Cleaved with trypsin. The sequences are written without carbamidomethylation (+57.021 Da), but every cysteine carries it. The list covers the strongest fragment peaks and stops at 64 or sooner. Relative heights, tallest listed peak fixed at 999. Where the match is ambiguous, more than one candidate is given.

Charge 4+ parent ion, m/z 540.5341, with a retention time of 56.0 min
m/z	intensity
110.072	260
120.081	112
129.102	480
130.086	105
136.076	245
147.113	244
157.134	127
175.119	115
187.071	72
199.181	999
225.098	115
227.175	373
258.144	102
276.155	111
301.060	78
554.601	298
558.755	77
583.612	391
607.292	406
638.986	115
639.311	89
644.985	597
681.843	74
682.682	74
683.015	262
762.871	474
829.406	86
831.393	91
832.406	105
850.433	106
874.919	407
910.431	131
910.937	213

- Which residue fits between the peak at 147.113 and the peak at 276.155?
  Delta = 129.042; match: glutamate (E) (residue mass 129.043).

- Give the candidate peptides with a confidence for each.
  * IILASHYERPEPGKYEEK (confident)

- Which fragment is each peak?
  imm H 110.072, y1-H2O 129.102, y1-NH3 130.086, imm Y 136.076, y1 147.113, a2 199.181, int SH 225.098, b2 227.175, y2-H2O 258.144, y2 276.155, y13^3 554.601, y14^3 583.612, y15^3 607.292, y16^3 644.985, y17^3 682.682, y12^2 762.871, y13^2 831.393, y7 850.433, y14^2 874.919, y15^2 910.431, y15^2 iso1 910.937